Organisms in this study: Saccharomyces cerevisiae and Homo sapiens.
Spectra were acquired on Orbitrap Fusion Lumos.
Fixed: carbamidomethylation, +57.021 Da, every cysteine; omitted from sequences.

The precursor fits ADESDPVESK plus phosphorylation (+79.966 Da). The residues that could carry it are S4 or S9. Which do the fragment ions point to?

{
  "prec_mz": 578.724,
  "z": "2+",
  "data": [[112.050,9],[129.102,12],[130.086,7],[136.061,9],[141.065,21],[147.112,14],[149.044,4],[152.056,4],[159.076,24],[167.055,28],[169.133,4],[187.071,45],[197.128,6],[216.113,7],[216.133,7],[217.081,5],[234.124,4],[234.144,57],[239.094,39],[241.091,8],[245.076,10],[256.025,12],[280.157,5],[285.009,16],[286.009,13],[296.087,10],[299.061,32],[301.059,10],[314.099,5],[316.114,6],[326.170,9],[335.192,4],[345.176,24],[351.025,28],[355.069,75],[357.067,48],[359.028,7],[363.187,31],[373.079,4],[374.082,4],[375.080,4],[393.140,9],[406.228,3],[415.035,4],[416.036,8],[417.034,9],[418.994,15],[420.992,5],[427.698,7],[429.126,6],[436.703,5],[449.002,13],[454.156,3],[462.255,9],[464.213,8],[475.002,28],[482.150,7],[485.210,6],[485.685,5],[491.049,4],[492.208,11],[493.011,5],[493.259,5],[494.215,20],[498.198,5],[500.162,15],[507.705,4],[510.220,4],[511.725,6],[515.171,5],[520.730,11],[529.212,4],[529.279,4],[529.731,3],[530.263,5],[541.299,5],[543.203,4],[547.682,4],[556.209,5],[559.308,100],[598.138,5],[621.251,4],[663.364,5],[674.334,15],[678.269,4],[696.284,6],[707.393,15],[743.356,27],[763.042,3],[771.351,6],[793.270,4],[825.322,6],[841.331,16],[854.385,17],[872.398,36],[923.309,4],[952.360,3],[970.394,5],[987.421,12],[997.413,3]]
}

Checked against y2 at 234.144, y3 at 363.187 and y5 at 559.308: S4 fits, no fit for S9. site: S4 | peptide: ADES(+79.97)DPVESK.

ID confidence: 99%
Explained peaks: 147.11 [y1], 234.14 [y2], 363.19 [y3], 462.26 [y4], 559.31 [y5], 280.16 [y5(2+)], 674.33 [y6], 841.33 [y7], 543.20 [y9(2+)], 187.07 [b2], 316.11 [b3], 598.14 [b5], 923.31 [b8], 129.10 [y1-18], 130.09 [y1-17], 216.13 [y2-18], 345.18 [y3-18], 541.30 [y5-18], 743.36 [y7-98], 872.40 [y8-98], 952.36 [y8-18], 436.70 [y8-98(2+)], 987.42 [y9-98], 494.22 [y9-98(2+)], 500.16 [b5-98], 696.28 [b7-98], 825.32 [b8-98], 159.08 [a2], 529.73 [precursor-98(2+)], 169.13 [PV-28 internal], 197.13 [PV internal], 217.08 [ES internal], 245.08 [DE internal], 326.17 [PVE internal]